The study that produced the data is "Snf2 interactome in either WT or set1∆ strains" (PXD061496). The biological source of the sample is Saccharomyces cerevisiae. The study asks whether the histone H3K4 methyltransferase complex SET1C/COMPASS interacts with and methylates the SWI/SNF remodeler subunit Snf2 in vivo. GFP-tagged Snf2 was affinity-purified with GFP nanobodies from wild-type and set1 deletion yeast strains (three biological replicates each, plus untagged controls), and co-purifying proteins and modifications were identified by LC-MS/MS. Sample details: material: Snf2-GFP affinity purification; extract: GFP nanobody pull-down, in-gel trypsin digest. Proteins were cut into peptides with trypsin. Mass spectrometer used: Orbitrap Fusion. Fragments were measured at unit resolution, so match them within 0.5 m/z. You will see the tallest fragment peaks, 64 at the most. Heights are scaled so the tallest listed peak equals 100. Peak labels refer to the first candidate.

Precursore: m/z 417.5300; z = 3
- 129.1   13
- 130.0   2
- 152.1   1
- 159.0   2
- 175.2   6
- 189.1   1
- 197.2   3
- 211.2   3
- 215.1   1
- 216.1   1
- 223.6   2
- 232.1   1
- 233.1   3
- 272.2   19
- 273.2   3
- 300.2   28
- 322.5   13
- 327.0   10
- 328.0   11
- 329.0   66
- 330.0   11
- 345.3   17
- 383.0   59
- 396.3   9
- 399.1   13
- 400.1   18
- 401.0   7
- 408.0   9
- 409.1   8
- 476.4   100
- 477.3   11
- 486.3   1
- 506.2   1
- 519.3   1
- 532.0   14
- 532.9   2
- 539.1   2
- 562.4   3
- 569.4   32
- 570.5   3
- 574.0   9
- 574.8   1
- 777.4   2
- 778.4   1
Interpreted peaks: 175.2 y1+ +R, 345.3 y5++, 476.4 y7++ +FD, 569.4 y8++ +E[Carbamidomethyl], 300.2 b2+ +LE[Carbamidomethyl], 562.4 b4+ +FD
Possible sequences:
- LE[Carbamidomethyl]FDQDRDR	moderate, 80%
- [Carbamidomethyl]-LEFDQDRDR	very weak, 10%
Measured neutral mass: 1249.568 Da